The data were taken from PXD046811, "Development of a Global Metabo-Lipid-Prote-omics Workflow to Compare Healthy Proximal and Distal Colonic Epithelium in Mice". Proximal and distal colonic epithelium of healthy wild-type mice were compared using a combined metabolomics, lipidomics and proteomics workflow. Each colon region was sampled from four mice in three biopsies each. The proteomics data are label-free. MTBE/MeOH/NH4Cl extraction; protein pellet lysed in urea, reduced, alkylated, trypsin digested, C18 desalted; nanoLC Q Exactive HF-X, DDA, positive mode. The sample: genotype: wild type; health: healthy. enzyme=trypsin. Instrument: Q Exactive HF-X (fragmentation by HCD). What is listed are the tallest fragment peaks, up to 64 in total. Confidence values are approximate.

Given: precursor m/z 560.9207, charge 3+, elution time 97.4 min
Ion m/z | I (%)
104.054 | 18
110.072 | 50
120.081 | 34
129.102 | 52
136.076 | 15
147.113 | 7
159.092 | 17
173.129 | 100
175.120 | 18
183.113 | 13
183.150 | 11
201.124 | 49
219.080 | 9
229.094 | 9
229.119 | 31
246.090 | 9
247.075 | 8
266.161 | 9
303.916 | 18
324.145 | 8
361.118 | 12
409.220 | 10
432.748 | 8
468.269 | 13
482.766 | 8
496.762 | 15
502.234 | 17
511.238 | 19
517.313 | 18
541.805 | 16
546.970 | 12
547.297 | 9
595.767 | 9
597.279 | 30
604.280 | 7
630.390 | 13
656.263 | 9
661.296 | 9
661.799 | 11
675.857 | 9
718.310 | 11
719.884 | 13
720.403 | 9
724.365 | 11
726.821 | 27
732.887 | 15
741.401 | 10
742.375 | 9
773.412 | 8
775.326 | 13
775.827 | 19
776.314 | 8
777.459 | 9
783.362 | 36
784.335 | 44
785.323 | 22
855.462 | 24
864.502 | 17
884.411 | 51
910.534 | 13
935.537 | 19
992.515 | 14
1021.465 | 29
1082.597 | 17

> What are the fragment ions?
175.120 y1; 409.220 y3; 597.279 y5; 783.362 y6; 884.411 y7; 1021.465 y8; 511.238 y8^2; 604.280 y9^2; 661.296 y10^2; 726.821 y11^2; 784.335 y12^2; 229.119 b2; 502.234 y8-H2O^2; 595.767 y9-NH3^2; 718.310 y11-NH3^2; 775.326 y12-H2O^2; 775.827 y12-NH3^2; 201.124 a2; 219.080 int. DM-CO; 246.090 int. MN; 247.075 int. DM; 324.145 int. WH; 361.118 int. DMN; 104.054 immonium M; 110.072 immonium H; 120.081 immonium F; 159.092 immonium W; 661.799 y10^2+i

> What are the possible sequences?
1. IDMNWHTWGMFSR (prob. 99%)